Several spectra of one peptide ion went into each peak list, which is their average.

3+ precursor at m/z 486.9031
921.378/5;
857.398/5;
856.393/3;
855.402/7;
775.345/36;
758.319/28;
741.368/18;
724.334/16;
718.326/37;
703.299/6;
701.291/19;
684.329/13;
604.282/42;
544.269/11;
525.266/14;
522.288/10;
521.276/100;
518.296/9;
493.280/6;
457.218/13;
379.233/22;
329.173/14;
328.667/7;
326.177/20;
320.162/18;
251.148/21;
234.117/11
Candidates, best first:
1. LHGVNYGNFMHGL | firm
Share of listed intensity explained: 77%
Residues the ladder does not order: L1-H2, G3-N5, H11-L13
Peak assignments:
- b(2), 251.148
- y(3), 326.177
- y(4), 457.218
- a(5), 493.280
- b(5), 521.276
- b(5) M+1, 522.288
- y(5), 604.282
- b(6), 684.329
- y(6)-17, 701.291
- y(6), 718.326
- b(7)-17, 724.334
- b(7), 741.368
- y(7)-17, 758.319
- y(7), 775.345
- b(8), 855.402
- b(8) M+1, 856.393
- y(8)-17, 921.378

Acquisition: Species of origin: Zea mays. Fragment ions were generated by CID.